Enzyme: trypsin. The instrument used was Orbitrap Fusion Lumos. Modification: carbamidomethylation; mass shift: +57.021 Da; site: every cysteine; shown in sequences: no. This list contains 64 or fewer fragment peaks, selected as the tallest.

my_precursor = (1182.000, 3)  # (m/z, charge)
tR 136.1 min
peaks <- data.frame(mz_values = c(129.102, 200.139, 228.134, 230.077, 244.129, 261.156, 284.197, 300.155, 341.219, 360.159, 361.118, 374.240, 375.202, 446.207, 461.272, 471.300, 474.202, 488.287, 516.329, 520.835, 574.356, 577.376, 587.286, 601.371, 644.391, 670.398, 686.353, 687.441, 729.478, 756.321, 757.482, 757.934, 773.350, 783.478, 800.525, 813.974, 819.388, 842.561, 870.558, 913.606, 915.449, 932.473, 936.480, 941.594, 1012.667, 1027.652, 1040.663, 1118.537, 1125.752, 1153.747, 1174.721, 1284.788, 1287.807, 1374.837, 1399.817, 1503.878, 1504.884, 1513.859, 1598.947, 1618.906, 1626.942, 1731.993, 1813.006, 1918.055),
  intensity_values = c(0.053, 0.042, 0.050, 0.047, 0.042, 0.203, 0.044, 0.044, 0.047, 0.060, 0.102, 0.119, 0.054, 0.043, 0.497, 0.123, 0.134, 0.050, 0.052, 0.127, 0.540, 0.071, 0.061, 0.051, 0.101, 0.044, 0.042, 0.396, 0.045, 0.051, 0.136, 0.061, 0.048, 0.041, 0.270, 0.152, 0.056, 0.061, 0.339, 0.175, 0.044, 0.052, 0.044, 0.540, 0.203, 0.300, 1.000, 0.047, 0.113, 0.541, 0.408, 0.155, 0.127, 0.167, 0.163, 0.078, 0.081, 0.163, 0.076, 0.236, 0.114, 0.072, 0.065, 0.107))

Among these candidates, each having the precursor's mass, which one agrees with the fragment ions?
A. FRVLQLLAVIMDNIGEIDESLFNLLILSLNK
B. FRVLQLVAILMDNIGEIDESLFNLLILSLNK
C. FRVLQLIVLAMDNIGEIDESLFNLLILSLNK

A

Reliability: 99%
Marked peaks: 129.102: y1-18, 200.139: NI-28 internal, 228.134: NI internal, 230.077: DN internal, 244.129: y2-17, 261.156: y2, 284.197: LAV internal, 300.155: IGE internal, 341.219: VLQ internal, 360.159: IMD internal, 361.118: MDN internal, 374.240: y3, 375.202: LFN internal, 461.272: y4, 471.300: b8(2+), 474.202: IMDN internal, 488.287: LFNL internal, 516.329: b4, 520.835: b9(2+), 574.356: y5, 577.376: b10(2+), 644.391: b5, 687.441: y6, 800.525: y7, 813.974: b14(2+), 842.561: a7, 870.558: b7, 913.606: y8, 941.594: b8, 1012.667: a9, 1027.652: y9, 1040.663: b9, 1125.752: a10, 1153.747: b10, 1174.721: y10, 1284.788: b11, 1287.807: y11, 1374.837: y12, 1399.817: b12, 1503.878: y13, 1504.884: y13 iso1, 1513.859: b13, 1598.947: a14, 1618.906: y14, 1626.942: b14, 1731.993: y15, 1813.006: b16, 1918.055: y17